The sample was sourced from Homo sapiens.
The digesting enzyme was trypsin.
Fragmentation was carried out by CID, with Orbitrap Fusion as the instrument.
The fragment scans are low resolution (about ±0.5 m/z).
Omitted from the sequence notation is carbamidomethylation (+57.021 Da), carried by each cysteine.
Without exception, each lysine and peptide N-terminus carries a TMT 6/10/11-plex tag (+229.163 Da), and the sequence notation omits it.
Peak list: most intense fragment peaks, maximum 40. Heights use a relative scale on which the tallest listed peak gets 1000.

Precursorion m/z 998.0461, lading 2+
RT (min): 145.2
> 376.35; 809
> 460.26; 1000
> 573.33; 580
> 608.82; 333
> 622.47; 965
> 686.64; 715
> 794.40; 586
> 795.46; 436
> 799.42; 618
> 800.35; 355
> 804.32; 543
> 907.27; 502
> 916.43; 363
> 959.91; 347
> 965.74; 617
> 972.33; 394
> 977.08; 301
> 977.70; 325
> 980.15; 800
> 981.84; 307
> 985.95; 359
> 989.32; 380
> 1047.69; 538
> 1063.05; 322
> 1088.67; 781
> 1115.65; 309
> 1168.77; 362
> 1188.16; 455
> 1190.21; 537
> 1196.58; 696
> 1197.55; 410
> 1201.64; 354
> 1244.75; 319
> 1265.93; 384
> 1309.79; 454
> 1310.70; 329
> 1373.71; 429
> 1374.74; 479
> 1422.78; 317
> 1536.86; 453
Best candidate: DDIIICEIGDVFK (prob. 0.99)
Molecular formula: C84[13C]8H149N17[15N]2O27S; Calculated monoisotopic mass: 1994.0800 Da; Matched intensity: 50%; Backbone bonds with an ion: 8 of 12; Protein's organism: Homo sapiens; Observed mass: 1994.078 Da; Residues the ladder does not order: D1-D2, C6-E7, G9-D10, V11-F12
Peak labels:
* 376.35 = y1
* 622.47 = y3
* 794.40 = y5
* 1196.58 = y8
* 1309.79 = y9
* 1422.78 = y10
* 460.26 = b2
* 573.33 = b3
* 686.64 = b4
* 799.42 = b5
* 1088.67 = b7
* 1201.64 = b8
* 1373.71 = b10
* 989.32 = prec-H2O²⁺
* 800.35 = b5 iso1
* 1197.55 = y8 iso1
* 1310.70 = y9 iso1